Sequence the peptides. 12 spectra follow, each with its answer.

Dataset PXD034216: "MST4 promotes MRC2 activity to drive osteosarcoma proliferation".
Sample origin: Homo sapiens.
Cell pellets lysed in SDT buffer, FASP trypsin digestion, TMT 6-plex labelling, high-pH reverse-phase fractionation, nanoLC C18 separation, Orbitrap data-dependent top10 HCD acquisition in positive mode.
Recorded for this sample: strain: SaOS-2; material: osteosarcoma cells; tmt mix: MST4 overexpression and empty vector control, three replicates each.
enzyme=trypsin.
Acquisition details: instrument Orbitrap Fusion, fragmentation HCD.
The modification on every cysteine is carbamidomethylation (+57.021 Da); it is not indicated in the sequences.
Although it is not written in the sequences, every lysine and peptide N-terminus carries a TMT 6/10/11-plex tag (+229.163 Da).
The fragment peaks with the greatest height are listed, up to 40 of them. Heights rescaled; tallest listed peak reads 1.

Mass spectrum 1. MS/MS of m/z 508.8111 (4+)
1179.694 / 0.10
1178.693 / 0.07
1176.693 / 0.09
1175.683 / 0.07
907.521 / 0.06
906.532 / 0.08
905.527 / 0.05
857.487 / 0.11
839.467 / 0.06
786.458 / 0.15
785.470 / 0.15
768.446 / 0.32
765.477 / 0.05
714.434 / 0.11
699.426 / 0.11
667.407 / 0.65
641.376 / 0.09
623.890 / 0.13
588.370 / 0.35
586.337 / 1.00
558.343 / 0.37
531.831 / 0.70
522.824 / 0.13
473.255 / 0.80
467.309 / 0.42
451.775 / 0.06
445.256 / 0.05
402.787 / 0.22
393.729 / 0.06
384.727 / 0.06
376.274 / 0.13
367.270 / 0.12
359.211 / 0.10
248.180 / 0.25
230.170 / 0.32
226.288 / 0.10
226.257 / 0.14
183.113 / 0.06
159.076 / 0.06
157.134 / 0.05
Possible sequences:
* ENLISALEEAKK, probability 99%
Monoisotopic mass: 2031.2184 Da | Explained intensity: 78% | Bonds covered: 11 of 11 | Measured neutral mass: 2031.215 Da | Stretches of unproven order: none
Assigned peaks:
159.076 → int. SA
230.170 → whole tag
359.211 → b1
367.270 → y2^2
376.274 → y1
402.787 → y3^2
445.256 → a2
467.309 → y4^2
473.255 → b2
522.824 → y5-18^2
531.831 → y5^2
558.343 → a3
586.337 → b3
588.370 → y6^2
623.890 → y7^2
667.407 → y8^2
699.426 → b4
768.446 → b5-18
786.458 → b5
857.487 → b6

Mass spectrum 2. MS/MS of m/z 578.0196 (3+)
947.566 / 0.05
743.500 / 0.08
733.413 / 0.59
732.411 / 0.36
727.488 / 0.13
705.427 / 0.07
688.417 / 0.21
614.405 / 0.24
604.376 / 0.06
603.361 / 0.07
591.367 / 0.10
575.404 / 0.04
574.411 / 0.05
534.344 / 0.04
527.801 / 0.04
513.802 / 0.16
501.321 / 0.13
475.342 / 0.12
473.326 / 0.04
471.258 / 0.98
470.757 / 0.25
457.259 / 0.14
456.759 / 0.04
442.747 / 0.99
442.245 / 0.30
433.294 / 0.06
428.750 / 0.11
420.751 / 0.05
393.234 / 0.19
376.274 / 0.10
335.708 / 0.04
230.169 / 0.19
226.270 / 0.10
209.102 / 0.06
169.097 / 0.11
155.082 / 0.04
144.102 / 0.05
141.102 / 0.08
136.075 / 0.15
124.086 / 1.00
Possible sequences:
* TGILLYGPPGTGK, probability 99%
Monoisotopic mass: 1731.0337 Da | Explained intensity: 22% | Bonds covered: 9 of 12 | Measured neutral mass: 1731.037 Da | Stretches of unproven order: T1-I3, Y6-G7
Assigned peaks:
136.075 → imm. Y
230.169 → whole tag
335.708 → y5-18^2
376.274 → y1
393.234 → y6^2
433.294 → y2
473.326 → a3
501.321 → b3
534.344 → y3
591.367 → y4
614.405 → b4
688.417 → y5
727.488 → b5
947.566 → b7

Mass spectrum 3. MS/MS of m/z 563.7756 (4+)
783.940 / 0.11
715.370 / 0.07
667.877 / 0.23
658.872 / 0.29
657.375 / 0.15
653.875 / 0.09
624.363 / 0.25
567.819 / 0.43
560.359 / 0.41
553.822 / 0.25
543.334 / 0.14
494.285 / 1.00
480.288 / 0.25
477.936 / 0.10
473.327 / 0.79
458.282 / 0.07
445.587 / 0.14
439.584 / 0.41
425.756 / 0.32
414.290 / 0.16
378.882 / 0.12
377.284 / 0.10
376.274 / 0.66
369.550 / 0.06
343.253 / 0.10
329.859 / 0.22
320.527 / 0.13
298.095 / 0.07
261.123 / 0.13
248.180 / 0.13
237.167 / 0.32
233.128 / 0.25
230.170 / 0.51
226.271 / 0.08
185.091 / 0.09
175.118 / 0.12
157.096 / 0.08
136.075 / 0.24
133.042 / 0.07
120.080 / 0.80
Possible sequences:
* LAENFCVCHLATGDM[Oxidation]LR, probability 90%
Monoisotopic mass: 2251.0751 Da | Explained intensity: 21% | Bonds covered: 5 of 16 | Measured neutral mass: 2251.073 Da | Stretches of unproven order: F5-L16
Assigned peaks:
120.080 → imm. F
133.042 → imm. C(cam)
175.118 → y1
230.170 → whole tag
343.253 → b1
414.290 → b2
543.334 → b3
657.375 → b4
715.370 → y7-64

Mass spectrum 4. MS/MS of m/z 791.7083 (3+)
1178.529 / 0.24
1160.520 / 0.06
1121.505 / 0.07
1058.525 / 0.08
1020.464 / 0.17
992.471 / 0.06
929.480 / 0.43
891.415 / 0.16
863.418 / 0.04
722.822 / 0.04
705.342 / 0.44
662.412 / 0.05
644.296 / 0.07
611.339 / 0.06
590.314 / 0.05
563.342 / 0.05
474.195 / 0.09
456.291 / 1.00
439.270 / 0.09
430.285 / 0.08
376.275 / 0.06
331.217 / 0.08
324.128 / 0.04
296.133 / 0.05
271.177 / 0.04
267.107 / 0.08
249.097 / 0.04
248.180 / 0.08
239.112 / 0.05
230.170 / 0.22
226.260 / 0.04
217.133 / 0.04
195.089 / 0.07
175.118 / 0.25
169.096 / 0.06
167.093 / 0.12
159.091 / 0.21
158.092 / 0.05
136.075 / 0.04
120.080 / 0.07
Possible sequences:
* TVCDWETGHEPFNDPALR, probability 99%
Monoisotopic mass: 2372.1058 Da | Explained intensity: 88% | Bonds covered: 12 of 17 | Measured neutral mass: 2372.103 Da | Stretches of unproven order: P11-D14, P15-L17
Assigned peaks:
120.080 → imm. F
158.092 → y1-17
159.091 → imm. W
167.093 → int. GH-28
169.096 → int. PA
175.118 → y1
195.089 → int. GH
230.170 → whole tag
239.112 → int. HE-28
249.097 → int. HE-18
267.107 → int. HE
271.177 → y2-17
296.133 → int. TGH
324.128 → int. GHE
331.217 → b1
430.285 → b2
456.291 → y4
474.195 → int. WETG
590.314 → b3
705.342 → b4
722.822 → b10^2
891.415 → b5
929.480 → y8
992.471 → a6
1020.464 → b6
1058.525 → y9
1121.505 → b7
1160.520 → b8-18
1178.529 → b8

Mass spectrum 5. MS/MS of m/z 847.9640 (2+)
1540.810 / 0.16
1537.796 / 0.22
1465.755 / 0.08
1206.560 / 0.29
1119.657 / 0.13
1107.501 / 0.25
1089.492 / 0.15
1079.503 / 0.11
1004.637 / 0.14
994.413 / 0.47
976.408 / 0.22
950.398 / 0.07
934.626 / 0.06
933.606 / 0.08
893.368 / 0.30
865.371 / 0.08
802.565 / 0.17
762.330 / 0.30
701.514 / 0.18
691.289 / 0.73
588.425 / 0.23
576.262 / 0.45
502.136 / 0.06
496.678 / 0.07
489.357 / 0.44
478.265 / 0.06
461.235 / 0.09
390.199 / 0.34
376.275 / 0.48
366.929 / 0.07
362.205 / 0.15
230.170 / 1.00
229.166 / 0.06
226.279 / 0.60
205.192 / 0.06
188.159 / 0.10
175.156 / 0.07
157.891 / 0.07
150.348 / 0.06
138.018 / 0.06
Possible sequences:
* CADDAMTLVLK, probability 99%
Monoisotopic mass: 1693.9149 Da | Explained intensity: 78% | Bonds covered: 10 of 10 | Measured neutral mass: 1693.913 Da | Stretches of unproven order: none
Assigned peaks:
230.170 → whole tag
362.205 → a1
376.275 → y1
390.199 → b1
461.235 → b2
489.357 → y2
576.262 → b3
588.425 → y3
691.289 → b4
701.514 → y4
762.330 → b5
802.565 → y5
865.371 → a6
893.368 → b6
933.606 → y6
976.408 → b7-18
994.413 → b7
1004.637 → y7
1079.503 → a8
1089.492 → b8-18
1107.501 → b8
1119.657 → y8
1206.560 → b9

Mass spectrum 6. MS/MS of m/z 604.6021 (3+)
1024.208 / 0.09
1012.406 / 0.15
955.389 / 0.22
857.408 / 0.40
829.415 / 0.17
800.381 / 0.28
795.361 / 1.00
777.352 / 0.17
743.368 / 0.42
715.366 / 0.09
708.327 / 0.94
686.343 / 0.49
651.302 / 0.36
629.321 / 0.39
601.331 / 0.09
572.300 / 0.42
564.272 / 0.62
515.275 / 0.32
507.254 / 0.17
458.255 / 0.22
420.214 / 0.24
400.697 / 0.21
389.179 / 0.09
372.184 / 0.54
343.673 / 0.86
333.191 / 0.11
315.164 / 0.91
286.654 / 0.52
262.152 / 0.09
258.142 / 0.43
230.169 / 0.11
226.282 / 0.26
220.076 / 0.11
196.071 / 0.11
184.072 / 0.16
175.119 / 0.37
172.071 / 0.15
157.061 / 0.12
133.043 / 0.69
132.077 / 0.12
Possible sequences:
* GGGGGGGGGGGCSGSGSSASR, probability 99%
Monoisotopic mass: 1810.7815 Da | Explained intensity: 66% | Bonds covered: 17 of 20 | Measured neutral mass: 1810.784 Da | Stretches of unproven order: G1-G4
Assigned peaks:
133.043 → imm. C(cam)
172.071 → int. GGG
175.119 → y1
230.169 → whole tag
262.152 → y2
333.191 → y3
389.179 → y9-18^2
420.214 → y4
458.255 → b4
507.254 → y5
515.275 → b5
564.272 → y6
572.300 → b6
629.321 → b7
651.302 → y7
686.343 → b8
708.327 → y8
715.366 → a9
743.368 → b9
777.352 → y9-18
795.361 → y9
800.381 → b10
829.415 → a11
857.408 → b11
955.389 → y10
1012.406 → y11

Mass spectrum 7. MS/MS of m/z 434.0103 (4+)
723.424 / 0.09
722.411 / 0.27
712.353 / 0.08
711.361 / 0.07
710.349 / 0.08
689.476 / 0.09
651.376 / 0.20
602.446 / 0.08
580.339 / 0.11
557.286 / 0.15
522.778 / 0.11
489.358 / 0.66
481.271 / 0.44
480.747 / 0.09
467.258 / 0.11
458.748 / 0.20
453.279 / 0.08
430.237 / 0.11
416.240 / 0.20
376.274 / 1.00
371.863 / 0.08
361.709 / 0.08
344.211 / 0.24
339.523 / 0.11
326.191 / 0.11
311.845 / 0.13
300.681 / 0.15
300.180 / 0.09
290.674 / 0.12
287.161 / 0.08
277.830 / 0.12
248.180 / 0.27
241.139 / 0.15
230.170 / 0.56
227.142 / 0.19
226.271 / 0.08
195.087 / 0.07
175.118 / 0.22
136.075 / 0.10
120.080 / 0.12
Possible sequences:
* NHVAAHGQSLLK, probability 99%
Monoisotopic mass: 1732.0150 Da | Explained intensity: 67% | Bonds covered: 11 of 11 | Measured neutral mass: 1732.012 Da | Stretches of unproven order: none
Assigned peaks:
195.087 → int. HG
230.170 → whole tag
241.139 → b2^2
287.161 → b6^3
290.674 → b3^2
326.191 → b4^2
344.211 → b1
361.709 → b5^2
376.274 → y1
430.237 → b6^2
453.279 → a2
458.748 → b7^2
481.271 → b2
489.358 → y2
522.778 → b8^2
557.286 → b9-18^2
580.339 → b3
602.446 → y3
651.376 → b4
689.476 → y4
722.411 → b5

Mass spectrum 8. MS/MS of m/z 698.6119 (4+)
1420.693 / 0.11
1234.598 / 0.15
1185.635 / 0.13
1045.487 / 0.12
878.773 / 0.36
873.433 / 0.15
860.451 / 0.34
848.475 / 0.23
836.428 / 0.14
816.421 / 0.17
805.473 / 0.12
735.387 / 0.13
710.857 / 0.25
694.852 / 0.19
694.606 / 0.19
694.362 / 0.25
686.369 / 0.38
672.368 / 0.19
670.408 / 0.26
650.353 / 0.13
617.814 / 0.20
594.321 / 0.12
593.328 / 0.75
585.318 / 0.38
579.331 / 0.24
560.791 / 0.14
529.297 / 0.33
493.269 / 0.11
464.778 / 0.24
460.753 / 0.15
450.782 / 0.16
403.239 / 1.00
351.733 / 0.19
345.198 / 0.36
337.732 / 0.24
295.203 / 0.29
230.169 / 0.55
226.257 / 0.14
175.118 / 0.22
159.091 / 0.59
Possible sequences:
* DKPEEQWWNAEDSEGKR, probability 99%
Monoisotopic mass: 2790.4182 Da | Explained intensity: 68% | Bonds covered: 12 of 16 | Measured neutral mass: 2790.418 Da | Stretches of unproven order: P3-E4, A10-E11, S13-E14, G15-K16
Assigned peaks:
159.091 → imm. W
175.118 → y1
230.169 → whole tag
295.203 → y3^2
345.198 → b1
351.733 → b2^2
403.239 → y5^2
460.753 → y6^2
464.778 → b4^2
529.297 → b5^2
560.791 → y8^2
593.328 → b6^2
617.814 → y9^2
686.369 → b7^2
694.362 → p-17^4
694.606 → p-17^4 M+1
694.852 → p-17^4 M+2
710.857 → y10^2
805.473 → y5
816.421 → y16^3
836.428 → b9^2
1045.487 → y15^2
1185.635 → b6
1420.693 → y10

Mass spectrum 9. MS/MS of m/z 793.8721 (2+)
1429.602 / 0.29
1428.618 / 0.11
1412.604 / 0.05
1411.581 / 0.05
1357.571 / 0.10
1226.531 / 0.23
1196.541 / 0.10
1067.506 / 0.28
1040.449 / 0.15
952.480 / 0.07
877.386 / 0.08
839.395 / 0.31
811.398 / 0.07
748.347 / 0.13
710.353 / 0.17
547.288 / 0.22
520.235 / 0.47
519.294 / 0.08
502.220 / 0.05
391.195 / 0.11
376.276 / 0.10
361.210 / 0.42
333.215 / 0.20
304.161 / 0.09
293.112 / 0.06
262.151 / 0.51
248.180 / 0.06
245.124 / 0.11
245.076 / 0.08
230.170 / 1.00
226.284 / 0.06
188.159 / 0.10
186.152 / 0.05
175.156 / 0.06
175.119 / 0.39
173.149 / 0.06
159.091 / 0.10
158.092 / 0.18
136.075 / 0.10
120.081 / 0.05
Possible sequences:
* MWYELDEESR, probability 99%
Monoisotopic mass: 1585.7285 Da | Explained intensity: 82% | Bonds covered: 9 of 9 | Measured neutral mass: 1585.730 Da | Stretches of unproven order: none
Assigned peaks:
136.075 → imm. Y
158.092 → y1-17
159.091 → imm. W
175.119 → y1
230.170 → whole tag
245.076 → int. DE
245.124 → y2-17
262.151 → y2
293.112 → int. YE
333.215 → a1
361.210 → b1
391.195 → y3
502.220 → y4-18
519.294 → a2
520.235 → y4
547.288 → b2
710.353 → b3
748.347 → y6
811.398 → a4
839.395 → b4
877.386 → y7
952.480 → b5
1040.449 → y8
1067.506 → b6
1196.541 → b7
1226.531 → y9

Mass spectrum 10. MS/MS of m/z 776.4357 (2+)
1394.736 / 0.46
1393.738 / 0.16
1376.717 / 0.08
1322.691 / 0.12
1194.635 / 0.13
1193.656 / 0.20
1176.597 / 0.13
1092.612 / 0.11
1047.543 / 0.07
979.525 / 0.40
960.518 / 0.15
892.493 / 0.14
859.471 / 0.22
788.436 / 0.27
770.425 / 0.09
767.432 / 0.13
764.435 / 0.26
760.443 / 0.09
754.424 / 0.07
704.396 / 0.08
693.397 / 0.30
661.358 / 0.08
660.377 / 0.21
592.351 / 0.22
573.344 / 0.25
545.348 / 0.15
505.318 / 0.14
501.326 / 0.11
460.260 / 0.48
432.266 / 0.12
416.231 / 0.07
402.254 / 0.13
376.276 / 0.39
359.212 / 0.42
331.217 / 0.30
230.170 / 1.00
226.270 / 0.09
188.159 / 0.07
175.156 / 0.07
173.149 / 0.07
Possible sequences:
* ETISQATSEK, probability 99%
Monoisotopic mass: 1550.8557 Da | Explained intensity: 78% | Bonds covered: 9 of 9 | Measured neutral mass: 1550.857 Da | Stretches of unproven order: none
Assigned peaks:
230.170 → whole tag
331.217 → a1
359.212 → b1
376.276 → y1
432.266 → a2
460.260 → b2
505.318 → y2
545.348 → a3
573.344 → b3
592.351 → y3
660.377 → b4
693.397 → y4
760.443 → a5
764.435 → y5
767.432 → p-18^2
770.425 → b5-18
788.436 → b5
859.471 → b6
892.493 → y6
960.518 → b7
979.525 → y7
1047.543 → b8
1092.612 → y8
1176.597 → b9
1193.656 → y9

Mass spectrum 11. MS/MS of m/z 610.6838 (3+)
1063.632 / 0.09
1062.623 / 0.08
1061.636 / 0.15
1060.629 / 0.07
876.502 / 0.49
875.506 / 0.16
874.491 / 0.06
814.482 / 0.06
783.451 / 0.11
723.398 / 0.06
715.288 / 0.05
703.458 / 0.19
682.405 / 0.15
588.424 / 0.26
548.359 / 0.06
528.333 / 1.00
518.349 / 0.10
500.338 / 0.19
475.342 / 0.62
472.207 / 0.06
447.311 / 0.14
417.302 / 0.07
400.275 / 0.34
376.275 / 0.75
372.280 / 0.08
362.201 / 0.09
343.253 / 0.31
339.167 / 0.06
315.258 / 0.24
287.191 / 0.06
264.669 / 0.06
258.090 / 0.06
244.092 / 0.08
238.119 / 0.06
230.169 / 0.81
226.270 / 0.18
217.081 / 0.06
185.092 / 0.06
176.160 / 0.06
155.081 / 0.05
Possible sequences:
* GLQPGTTDQDLVK, probability 99%
Monoisotopic mass: 1829.0300 Da | Explained intensity: 63% | Bonds covered: 9 of 12 | Measured neutral mass: 1829.030 Da | Stretches of unproven order: P4-G5, T7-Q9
Assigned peaks:
155.081 → int. PG
217.081 → int. TD
230.169 → whole tag
244.092 → int. DQ
287.191 → b1
372.280 → a2
376.275 → y1
400.275 → b2
475.342 → y2
500.338 → a3
528.333 → b3
588.424 → y3
682.405 → b5
703.458 → y4
783.451 → b6
814.482 → y5-17

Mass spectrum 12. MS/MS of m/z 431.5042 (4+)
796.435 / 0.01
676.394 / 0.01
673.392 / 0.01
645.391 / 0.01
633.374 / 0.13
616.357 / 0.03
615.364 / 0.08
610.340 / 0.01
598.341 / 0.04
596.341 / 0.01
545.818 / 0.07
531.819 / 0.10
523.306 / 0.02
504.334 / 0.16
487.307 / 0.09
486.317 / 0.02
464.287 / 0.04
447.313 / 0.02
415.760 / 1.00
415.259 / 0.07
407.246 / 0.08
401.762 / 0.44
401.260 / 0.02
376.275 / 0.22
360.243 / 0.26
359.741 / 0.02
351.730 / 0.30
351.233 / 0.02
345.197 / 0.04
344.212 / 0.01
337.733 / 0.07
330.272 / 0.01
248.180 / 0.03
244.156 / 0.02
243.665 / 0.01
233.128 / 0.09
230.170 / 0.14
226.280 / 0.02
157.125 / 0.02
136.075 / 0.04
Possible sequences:
* DKQPYEQK, probability 99%
Monoisotopic mass: 1721.9921 Da | Explained intensity: 64% | Bonds covered: 7 of 7 | Measured neutral mass: 1721.988 Da | Stretches of unproven order: none
Assigned peaks:
136.075 → imm. Y
230.170 → whole tag
244.156 → y2-17^2
345.197 → b1
351.730 → b2^2
376.275 → y1
407.246 → b3-17^2
415.760 → b3^2
464.287 → b4^2
487.307 → y2-17
504.334 → y2
545.818 → b5^2
610.340 → b6^2
615.364 → y3-18
633.374 → y3
796.435 → y4